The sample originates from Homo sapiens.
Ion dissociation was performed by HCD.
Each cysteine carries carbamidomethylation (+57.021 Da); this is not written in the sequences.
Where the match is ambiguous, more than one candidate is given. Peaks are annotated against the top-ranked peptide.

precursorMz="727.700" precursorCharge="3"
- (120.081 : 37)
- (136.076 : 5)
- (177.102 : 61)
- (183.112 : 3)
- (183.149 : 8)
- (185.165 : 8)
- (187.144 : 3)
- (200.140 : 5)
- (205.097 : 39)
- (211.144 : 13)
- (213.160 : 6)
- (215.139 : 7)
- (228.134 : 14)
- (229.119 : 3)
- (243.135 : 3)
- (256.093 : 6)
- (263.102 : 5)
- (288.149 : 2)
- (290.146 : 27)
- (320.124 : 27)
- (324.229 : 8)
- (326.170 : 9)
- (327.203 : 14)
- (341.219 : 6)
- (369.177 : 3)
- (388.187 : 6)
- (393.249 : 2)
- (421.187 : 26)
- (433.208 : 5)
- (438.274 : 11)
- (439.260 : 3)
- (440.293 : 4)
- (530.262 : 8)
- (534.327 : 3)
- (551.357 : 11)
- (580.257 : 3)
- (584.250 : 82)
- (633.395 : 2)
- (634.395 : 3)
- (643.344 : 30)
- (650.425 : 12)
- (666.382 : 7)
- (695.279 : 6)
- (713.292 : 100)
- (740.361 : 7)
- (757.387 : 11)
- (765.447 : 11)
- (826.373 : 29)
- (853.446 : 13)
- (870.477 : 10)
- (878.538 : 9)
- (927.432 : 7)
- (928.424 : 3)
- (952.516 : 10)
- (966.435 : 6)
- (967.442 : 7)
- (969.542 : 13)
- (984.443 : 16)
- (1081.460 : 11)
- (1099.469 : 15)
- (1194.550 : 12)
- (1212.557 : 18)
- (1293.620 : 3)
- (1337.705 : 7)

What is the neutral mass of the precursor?
Using (m/z − 1.00728) × 3, the mass is 2180.078 Da.

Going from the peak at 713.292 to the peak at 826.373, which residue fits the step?
The interval measures 113.081 and matches leucine or isoleucine (L/I), residue mass 113.084.

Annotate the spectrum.
- 290.15: y2
- 421.19: y3
- 584.25: y4
- 713.29: y5
- 826.37: y6
- 984.44: y8
- 1099.47: y9
- 1212.56: y10
- 205.10: b2
- 320.12: b3
- 530.26: b5
- 643.34: b6
- 757.39: b7
- 870.48: b8
- 969.54: b9
- 695.28: y5-H2O
- 966.44: y8-H2O
- 1081.46: y9-H2O
- 1194.55: y10-H2O
- 1293.62: y11-H2O
- 740.36: b7-NH3
- 853.45: b8-NH3
- 952.52: b9-NH3
- 1337.71: b13-H2O
- 177.10: a2
- 183.15: internal-PL-CO
- 185.17: internal-LV-CO
- 187.14: internal-TI-CO
- 200.14: internal-LN-CO
- 211.14: internal-PL
- 213.16: internal-LV
- 215.14: internal-TI
- 228.13: internal-LN
- 229.12: internal-LD
- 243.14: internal-IE
- 263.10: internal-FD
- 288.15: internal-MR
- 324.23: internal-PLL
- 326.17: internal-DPL
- 327.20: internal-NLV
- 341.22: internal-LLN
- 438.27: internal-PLLN
- 551.36: internal-PLLNL
- 580.26: internal-EYMR
- 650.43: internal-PLLNLV
- 120.08: imm. F
- 136.08: imm. Y

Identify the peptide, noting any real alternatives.
  GFDPLLNLVLDGTIEYMRD (confidence 99%)

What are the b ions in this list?
b2, b3, b5, b6, b7, b8 and b9.

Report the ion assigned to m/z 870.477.
Assignment for m/z 870.477: b8, i.e. the first 8 residues (GFDPLLNL), charge 1+.

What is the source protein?
U6 snRNA-associated Sm-like protein LSm7 (LSM7, Q9UK45), residues 39 to 57.